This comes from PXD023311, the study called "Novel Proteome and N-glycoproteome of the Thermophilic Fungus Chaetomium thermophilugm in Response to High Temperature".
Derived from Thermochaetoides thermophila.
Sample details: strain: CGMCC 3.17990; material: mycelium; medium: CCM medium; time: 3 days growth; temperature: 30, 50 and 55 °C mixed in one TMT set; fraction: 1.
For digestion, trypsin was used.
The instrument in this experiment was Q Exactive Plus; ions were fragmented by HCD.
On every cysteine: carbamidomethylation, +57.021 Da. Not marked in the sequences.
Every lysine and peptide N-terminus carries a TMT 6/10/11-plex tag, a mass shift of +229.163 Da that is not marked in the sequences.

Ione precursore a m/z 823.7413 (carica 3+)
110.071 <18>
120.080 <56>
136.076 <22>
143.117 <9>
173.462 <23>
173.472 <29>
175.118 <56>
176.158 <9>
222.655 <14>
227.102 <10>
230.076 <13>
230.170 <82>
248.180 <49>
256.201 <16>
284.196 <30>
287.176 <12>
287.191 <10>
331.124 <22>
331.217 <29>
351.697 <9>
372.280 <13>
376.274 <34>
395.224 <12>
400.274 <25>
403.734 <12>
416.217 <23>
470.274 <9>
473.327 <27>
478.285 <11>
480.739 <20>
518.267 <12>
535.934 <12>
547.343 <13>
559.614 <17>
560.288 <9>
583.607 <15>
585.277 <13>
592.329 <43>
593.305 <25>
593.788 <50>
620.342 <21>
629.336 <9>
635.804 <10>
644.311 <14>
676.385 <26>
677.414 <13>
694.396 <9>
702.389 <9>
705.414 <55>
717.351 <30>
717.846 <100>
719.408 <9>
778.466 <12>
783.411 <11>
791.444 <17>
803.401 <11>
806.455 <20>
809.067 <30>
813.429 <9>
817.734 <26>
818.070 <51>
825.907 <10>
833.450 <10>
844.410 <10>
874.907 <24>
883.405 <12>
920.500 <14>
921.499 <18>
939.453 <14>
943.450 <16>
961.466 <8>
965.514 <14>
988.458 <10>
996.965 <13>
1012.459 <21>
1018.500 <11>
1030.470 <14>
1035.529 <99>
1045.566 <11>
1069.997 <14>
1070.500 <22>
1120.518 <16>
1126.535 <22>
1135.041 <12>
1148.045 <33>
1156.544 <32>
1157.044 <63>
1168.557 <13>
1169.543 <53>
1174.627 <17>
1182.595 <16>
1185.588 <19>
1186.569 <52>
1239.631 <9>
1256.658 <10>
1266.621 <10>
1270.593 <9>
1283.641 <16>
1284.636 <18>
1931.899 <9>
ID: TFNITNDFTPEEEEQ(deam)IRR
Confidence in the match: 0.98
PTMs: deamidation on Q15
Molecular formula: C104[13C]4H166N27[15N]O38
Theoretical neutral mass: 2468.2022 Da
Matched intensity: 54%
Observed mass: 2468.202 Da
Stretches of unproven order: P10-E11, I16-R17
Marked peaks: 120.080: imm F, 175.118: y1, 222.655: y3++, 227.102: PE internal, 230.076: ND internal, 230.170: intact tag, 287.176: y4++, 331.124: TND internal, 331.217: b1, 351.697: y5++, 416.217: y6++, 478.285: b2, 480.739: y7++, 585.277: y9-NH3++, 592.329: b3, 593.788: y9++, 635.804: y10-NH3++, 644.311: y10++, 677.414: a4, 702.389: y5, 705.414: b4, 717.846: y11++, 778.466: a5, 806.455: b5, 817.734: precursor-H2O+++, 818.070: precursor-NH3+++, 920.500: b6, 939.453: y15++, 943.450: y7-NH3, 1018.500: b7-NH3, 1035.529: b7, 1069.997: y17++, 1070.500: y17++ isotope, 1148.045: b17++, 1168.557: y9-H2O, 1169.543: y9-NH3, 1182.595: b8, 1186.569: y9, 1266.621: b9-NH3, 1270.593: y10-NH3, 1283.641: b9, 1284.636: b9 isotope